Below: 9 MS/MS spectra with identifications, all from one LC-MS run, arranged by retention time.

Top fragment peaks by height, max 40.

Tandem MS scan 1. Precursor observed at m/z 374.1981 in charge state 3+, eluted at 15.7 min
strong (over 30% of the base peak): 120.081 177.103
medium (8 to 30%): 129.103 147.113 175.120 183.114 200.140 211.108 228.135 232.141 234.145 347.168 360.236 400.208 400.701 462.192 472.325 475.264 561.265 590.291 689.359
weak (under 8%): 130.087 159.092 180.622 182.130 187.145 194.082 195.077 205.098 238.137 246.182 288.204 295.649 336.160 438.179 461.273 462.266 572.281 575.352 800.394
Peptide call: GFVQVDDGRK
Confidence: very high
Intensity explained: 68%; Taxon: Homo sapiens
Ions assigned: {"120.081": "F immonium", "129.103": "y(1)-H2O", "130.087": "y(1)-NH3", "147.113": "y(1)", "177.103": "a(2)", "180.622": "y(3)²⁺", "200.140": "VQ-CO internal", "205.098": "b(2)", "228.135": "VQ internal", "238.137": "y(4)²⁺", "295.649": "y(5)²⁺", "360.236": "y(3)", "400.208": "y(7)-H2O²⁺", "400.701": "y(7)-NH3²⁺", "475.264": "y(4)", "572.281": "y(5)-H2O", "590.291": "y(5)", "689.359": "y(6)", "800.394": "y(7)-NH3"}

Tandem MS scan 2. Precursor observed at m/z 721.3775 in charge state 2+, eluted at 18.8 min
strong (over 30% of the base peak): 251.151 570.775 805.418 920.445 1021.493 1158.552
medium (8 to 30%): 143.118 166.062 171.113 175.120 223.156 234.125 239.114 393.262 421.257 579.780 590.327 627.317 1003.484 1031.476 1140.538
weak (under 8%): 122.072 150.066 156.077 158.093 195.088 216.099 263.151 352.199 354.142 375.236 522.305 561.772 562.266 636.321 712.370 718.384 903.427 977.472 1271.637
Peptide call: GILHTDSQSQSLR
Confidence: very high
Intensity explained: 90%; Taxon: Homo sapiens
Ions assigned: {"143.118": "a(2)", "158.093": "y(1)-NH3", "171.113": "b(2)", "175.120": "y(1)", "216.099": "SQ internal", "223.156": "LH-CO internal", "239.114": "HT internal", "251.151": "LH internal", "352.199": "LHT internal", "354.142": "HTD internal", "375.236": "y(3)", "393.262": "a(4)", "421.257": "b(4)", "522.305": "b(5)", "570.775": "y(10)-H2O²⁺", "579.780": "y(10)²⁺", "590.327": "y(5)", "627.317": "y(11)-H2O²⁺", "636.321": "y(11)²⁺", "712.370": "precursor-H2O²⁺", "718.384": "y(6)", "805.418": "y(7)", "920.445": "y(8)", "1003.484": "y(9)-H2O", "1021.493": "y(9)", "1140.538": "y(10)-H2O", "1158.552": "y(10)", "1271.637": "y(11)"}

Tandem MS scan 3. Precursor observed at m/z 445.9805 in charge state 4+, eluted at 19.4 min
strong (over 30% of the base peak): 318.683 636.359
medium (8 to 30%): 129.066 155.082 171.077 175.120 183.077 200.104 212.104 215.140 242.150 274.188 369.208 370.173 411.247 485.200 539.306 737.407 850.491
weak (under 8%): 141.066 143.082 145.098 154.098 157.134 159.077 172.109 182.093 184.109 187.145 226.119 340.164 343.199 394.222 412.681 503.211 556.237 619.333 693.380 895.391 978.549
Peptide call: QASTDAGTAGALTPQHVR
Confidence: very high
Intensity explained: 81%; Taxon: Homo sapiens
Ions assigned: {"129.066": "AG internal", "141.066": "AS-H2O internal", "159.077": "AS internal", "172.109": "a(2)", "175.120": "y(1)", "182.093": "b(2)-H2O", "183.077": "b(2)-NH3", "187.145": "LT-CO internal", "200.104": "b(2)", "215.140": "LT internal", "226.119": "PQ internal", "242.150": "GAL internal", "274.188": "y(2)", "318.683": "y(5)²⁺", "343.199": "GALT internal", "369.208": "y(6)²⁺", "370.173": "b(4)-H2O", "394.222": "y(3)-NH3", "411.247": "y(3)", "485.200": "b(5)-H2O", "503.211": "b(5)", "539.306": "y(4)", "556.237": "b(6)-H2O", "619.333": "y(5)-NH3", "636.359": "y(5)", "737.407": "y(6)", "850.491": "y(7)", "978.549": "y(9)"}

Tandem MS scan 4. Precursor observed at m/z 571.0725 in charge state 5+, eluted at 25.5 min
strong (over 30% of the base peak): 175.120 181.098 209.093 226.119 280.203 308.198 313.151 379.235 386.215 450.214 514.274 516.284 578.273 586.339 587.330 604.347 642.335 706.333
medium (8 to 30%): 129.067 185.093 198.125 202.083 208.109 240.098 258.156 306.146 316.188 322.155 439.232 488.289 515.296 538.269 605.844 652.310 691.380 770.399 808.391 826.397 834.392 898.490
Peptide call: QPPPLAPQSPQGGVM[+15.9949]GGSNSNQQQQM[+15.9949]R
Confidence: high
Intensity explained: 75%; Taxon: Homo sapiens
Ions assigned: {"175.120": "y(1)", "185.093": "SP internal", "198.125": "a(2)", "202.083": "SN internal", "208.109": "b(2)-H2O", "209.093": "b(2)-NH3", "226.119": "b(2)", "258.156": "y(2)-CH4SO", "306.146": "b(3)-NH3", "308.198": "PPL internal", "313.151": "PQS internal", "322.155": "y(2)", "379.235": "PPLA internal", "386.215": "y(3)-CH4SO", "439.232": "PQGGV internal", "450.214": "y(3)", "514.274": "y(4)-CH4SO", "515.296": "b(5)-H2O", "516.284": "b(5)-NH3", "578.273": "y(4)", "586.339": "b(6)-H2O", "604.347": "b(6)", "642.335": "y(5)-CH4SO", "706.333": "y(5)", "834.392": "y(6)"}

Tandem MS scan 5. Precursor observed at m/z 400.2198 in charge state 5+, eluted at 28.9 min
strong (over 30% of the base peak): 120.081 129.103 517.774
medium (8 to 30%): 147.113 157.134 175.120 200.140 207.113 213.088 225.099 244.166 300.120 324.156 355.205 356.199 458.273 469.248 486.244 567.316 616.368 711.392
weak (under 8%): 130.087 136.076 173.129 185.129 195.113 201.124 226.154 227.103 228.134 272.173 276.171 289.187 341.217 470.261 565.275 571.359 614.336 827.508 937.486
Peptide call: KLPDSFFKPPEPKSHSR
Confidence: high
Intensity explained: 37%; Taxon: Homo sapiens
Ions assigned: {"120.081": "F immonium", "175.120": "y(1)", "300.120": "PDS internal", "324.156": "PPE internal", "356.199": "y(6)²⁺", "469.248": "y(8)²⁺", "486.244": "y(4)", "517.774": "y(9)²⁺", "614.336": "y(5)", "711.392": "y(6)", "937.486": "y(8)"}

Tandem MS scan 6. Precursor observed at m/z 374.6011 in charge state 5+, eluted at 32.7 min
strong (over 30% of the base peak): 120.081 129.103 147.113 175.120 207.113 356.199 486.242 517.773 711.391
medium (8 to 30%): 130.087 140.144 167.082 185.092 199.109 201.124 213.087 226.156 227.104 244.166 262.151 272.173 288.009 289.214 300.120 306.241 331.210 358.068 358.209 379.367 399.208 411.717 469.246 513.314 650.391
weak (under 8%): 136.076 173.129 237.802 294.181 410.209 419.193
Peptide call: LPDSFFKPPEPKSHSR
Confidence: high
Intensity explained: 51%; Taxon: Homo sapiens
Ions assigned: {"120.081": "F immonium", "175.120": "y(1)", "185.092": "PD-CO internal", "199.109": "PE-CO internal", "213.087": "PD internal", "226.156": "KP internal", "227.104": "PE internal", "237.802": "y(6)³⁺", "262.151": "y(2)", "300.120": "PDS internal", "356.199": "y(6)²⁺", "399.208": "y(3)", "411.717": "y(7)-H2O²⁺", "469.246": "y(8)²⁺", "486.242": "y(4)", "517.773": "y(9)²⁺", "711.391": "y(6)"}

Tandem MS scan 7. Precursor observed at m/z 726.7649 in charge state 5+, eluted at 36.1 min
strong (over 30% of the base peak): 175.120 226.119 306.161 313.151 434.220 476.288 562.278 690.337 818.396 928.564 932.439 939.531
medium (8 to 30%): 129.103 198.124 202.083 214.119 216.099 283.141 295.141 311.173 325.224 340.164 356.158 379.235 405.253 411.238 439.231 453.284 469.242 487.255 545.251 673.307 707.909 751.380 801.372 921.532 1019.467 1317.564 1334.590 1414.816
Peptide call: ISQSAPVKQPPPLAPQSPQGGVMGGSNSNQQQQMR
Confidence: high
Intensity explained: 89%; Taxon: Homo sapiens
Ions assigned: {"175.120": "y(1)", "198.124": "QP-CO internal", "202.083": "SN internal", "214.119": "GGV internal", "216.099": "SQ internal", "226.119": "QP internal", "283.141": "PQG internal", "295.141": "PQS-H2O internal", "306.161": "y(2)", "311.173": "b(3)-H2O", "313.151": "PQS internal", "325.224": "PVK internal", "340.164": "PQGG internal", "379.235": "PPLA internal", "405.253": "PPPL internal", "434.220": "y(3)", "439.231": "PQGGV internal", "453.284": "PVKQ internal", "469.242": "b(5)-H2O", "476.288": "PPPLA internal", "487.255": "b(5)", "545.251": "y(4)-NH3", "562.278": "y(4)", "673.307": "y(5)-NH3", "690.337": "y(5)", "707.909": "b(14)²⁺", "801.372": "y(6)-NH3", "818.396": "y(6)", "932.439": "y(7)", "939.531": "b(9)", "1019.467": "y(8)", "1317.564": "y(12)-NH3", "1334.590": "y(12)", "1414.816": "b(14)"}

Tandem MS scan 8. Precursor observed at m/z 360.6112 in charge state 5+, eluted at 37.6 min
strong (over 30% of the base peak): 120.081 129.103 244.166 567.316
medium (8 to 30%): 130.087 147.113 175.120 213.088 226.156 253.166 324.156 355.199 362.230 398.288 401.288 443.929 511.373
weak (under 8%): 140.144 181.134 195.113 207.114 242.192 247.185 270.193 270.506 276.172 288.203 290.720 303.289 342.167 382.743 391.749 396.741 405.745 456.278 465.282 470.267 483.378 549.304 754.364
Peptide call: LRKLPDSFFKPPEPK
Confidence: very high
Intensity explained: 80%; Taxon: Homo sapiens
Ions assigned: {"120.081": "F immonium", "129.103": "y(1)-H2O", "130.087": "y(1)-NH3", "147.113": "y(1)", "195.113": "PP internal", "213.088": "PD internal", "226.156": "y(2)-H2O", "244.166": "y(2)", "247.185": "b(4)-H2O²⁺", "253.166": "b(2)-NH3", "270.193": "b(2)", "276.172": "FK internal", "324.156": "PPE internal", "355.199": "y(3)-H2O", "362.230": "b(6)²⁺", "396.741": "b(7)-H2O²⁺", "398.288": "b(3)", "405.745": "b(7)²⁺", "443.929": "b(11)³⁺", "470.267": "y(4)", "483.378": "a(4)", "511.373": "b(4)", "549.304": "y(5)-H2O", "567.316": "y(5)"}

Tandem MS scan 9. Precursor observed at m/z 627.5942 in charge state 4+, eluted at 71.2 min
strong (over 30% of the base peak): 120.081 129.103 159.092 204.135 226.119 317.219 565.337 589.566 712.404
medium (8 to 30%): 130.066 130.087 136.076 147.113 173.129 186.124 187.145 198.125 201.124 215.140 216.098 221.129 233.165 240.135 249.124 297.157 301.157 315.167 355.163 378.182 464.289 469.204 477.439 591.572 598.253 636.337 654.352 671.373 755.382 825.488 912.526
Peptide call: VTNVGSLLLTPQENESLFTFLGK
Confidence: very high
Intensity explained: 73%; Taxon: Homo sapiens
Ions assigned: {"120.081": "F immonium", "129.103": "y(1)-H2O", "130.087": "y(1)-NH3", "147.113": "y(1)", "173.129": "a(2)", "186.124": "y(2)-H2O", "187.145": "LT-CO internal", "198.125": "PQ-CO internal", "201.124": "b(2)", "204.135": "y(2)", "215.140": "LT internal", "216.098": "TN internal", "221.129": "FT-CO internal", "226.119": "PQ internal", "249.124": "FT internal", "297.157": "b(3)-H2O", "315.167": "b(3)", "317.219": "y(3)", "355.163": "PQE internal", "464.289": "y(4)", "469.204": "PQEN internal", "565.337": "y(5)", "598.253": "PQENE internal", "654.352": "b(7)-NH3", "671.373": "b(7)", "712.404": "y(6)", "755.382": "y(13)²⁺", "825.488": "y(7)", "912.526": "y(8)"}

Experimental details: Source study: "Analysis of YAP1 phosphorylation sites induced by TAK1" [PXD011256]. Taxon: Homo sapiens. The sample: strain: HEK293T; material: cells; genotype: Flag-YAP with HA-TAK1 kinase-dead overexpression; extract: anti-Flag immunoprecipitate (YAP). Digestion of the proteins employed trypsin. Instrument: LTQ Orbitrap Elite, HCD.